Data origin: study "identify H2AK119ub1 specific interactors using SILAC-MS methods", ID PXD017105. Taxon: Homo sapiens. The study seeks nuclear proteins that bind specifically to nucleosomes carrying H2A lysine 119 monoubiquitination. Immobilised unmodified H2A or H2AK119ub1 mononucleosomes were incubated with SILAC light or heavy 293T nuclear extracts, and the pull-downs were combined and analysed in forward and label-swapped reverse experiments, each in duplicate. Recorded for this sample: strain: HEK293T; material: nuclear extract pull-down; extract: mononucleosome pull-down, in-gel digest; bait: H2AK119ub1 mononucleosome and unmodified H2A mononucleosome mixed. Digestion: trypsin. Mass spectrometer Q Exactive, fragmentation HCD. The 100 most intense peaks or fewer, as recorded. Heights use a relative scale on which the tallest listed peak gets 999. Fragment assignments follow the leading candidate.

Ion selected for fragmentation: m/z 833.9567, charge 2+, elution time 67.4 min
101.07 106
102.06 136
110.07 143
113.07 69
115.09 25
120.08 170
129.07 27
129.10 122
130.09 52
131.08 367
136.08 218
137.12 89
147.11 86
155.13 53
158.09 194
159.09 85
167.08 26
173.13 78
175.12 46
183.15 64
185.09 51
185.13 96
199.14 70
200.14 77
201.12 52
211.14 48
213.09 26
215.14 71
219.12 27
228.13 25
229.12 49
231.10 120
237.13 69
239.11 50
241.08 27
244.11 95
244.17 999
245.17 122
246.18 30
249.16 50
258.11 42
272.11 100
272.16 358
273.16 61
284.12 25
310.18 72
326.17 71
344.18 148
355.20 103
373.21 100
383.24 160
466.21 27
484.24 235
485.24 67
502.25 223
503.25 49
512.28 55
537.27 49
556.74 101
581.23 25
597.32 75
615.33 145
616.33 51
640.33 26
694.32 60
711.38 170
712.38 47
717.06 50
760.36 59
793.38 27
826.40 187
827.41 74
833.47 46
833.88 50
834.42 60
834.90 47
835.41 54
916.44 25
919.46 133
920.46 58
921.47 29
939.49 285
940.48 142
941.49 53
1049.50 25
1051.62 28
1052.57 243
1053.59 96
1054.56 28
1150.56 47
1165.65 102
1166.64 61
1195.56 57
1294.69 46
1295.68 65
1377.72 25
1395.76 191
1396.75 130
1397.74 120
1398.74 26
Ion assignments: y1+ +K at 147.11 | y2+ +V at 246.18 | y3+ +H at 383.24 | y4+ +E at 512.28 | y5+ +Q at 640.33 | y6+ +A at 711.38 | y7+ +D at 826.40 | y8+ +L at 939.49 | y9+ +I at 1052.57 | y10+ +L at 1165.65 | y11+ +E at 1294.69 | y12+ +T at 1395.76 | b2+ +[Carbamidomethyl]-TL at 272.16 | b3+ +T at 373.21 | b4+ +E at 502.25 | b5+ +L at 615.33 | y1-H2O+ at 129.10 | y1-NH3+ at 130.09 | y12-H2O+ at 1377.72 | b3-H2O+ at 355.20 | b4-H2O+ at 484.24 | b5-H2O+ at 597.32 | a1+ at 131.08 | a2+ at 244.17 | int(LD-CO) at 201.12 | int(TE-H2O) at 213.09 | int(LT) at 215.14 | int(LD) at 229.12 | int(TE) at 231.10 | int(HV) at 237.13 | int(QE) at 258.11 | int(LTE-H2O) at 326.17 | int(LTE) at 344.18 | int(AQEH) at 466.21 | imm. Q at 101.07 | imm. E at 102.06 | imm. H at 110.07 | a2+ isotope at 245.17 | b2+ isotope at 273.16 | b4-H2O+ isotope at 485.24 | b4+ isotope at 503.25 | b5+ isotope at 616.33 | y6+ isotope at 712.38 | y7+ isotope at 827.41 | y10+ isotope at 1166.64 | y11+ isotope at 1295.68 | y12+ isotope at 1396.75 | y12+ 2nd isotope at 1397.74 | y12+ 3rd isotope at 1398.74
Rank 1: [Carbamidomethyl]-TLTELILDAQEHVK [likely]
Observed mass: 1665.899 Da